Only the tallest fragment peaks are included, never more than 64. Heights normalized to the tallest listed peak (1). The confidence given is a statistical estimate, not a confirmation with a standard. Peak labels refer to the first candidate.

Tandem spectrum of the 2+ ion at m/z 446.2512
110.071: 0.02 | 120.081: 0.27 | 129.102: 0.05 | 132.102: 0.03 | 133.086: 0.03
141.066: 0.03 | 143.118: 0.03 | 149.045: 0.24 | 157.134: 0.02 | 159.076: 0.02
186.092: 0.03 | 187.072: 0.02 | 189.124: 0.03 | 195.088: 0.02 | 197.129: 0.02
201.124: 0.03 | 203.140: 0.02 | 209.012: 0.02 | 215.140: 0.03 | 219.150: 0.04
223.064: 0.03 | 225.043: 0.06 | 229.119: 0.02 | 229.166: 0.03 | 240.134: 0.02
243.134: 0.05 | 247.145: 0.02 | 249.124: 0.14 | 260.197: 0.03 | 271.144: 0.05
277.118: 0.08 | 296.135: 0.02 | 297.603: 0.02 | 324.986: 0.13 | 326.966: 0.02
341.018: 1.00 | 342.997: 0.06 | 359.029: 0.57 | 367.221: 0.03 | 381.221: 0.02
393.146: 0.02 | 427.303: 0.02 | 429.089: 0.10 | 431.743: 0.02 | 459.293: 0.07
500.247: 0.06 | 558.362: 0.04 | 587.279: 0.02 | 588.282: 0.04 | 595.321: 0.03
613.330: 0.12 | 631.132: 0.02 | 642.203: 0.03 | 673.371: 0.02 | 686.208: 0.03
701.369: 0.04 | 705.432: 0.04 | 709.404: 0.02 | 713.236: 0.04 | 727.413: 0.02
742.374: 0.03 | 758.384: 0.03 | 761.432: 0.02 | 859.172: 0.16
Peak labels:
immonium F 120.081
y1 132.102
a2 159.076
b2 187.072
y2 260.197
y4 459.293
y5 558.362
y6 705.432
Possible identities:
- ADFVAQKL - 0.90
Formula: C41H66N10O12
Theoretical neutral mass: 890.4862 Da
Precursor error: +1.9 ppm
Share of listed intensity explained: 12%
Species: Homo sapiens
Measured neutral mass: 890.488 Da
Order taken from the database: A1-D2, A5-Q6

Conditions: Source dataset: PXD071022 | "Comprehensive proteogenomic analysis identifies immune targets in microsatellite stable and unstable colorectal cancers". Sample source (organism): Homo sapiens. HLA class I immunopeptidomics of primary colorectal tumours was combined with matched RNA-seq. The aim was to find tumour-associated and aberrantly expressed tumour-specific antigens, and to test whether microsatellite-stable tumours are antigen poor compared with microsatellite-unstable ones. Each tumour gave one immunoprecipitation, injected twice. Recorded for this sample: material: primary tumor tissue (large intestine); clinical group: colorectal adenocarcinoma; extract: HLA class I peptides (W6/32 immunoprecipitation). Digestion enzyme: none used. Spectra from Orbitrap Ascend.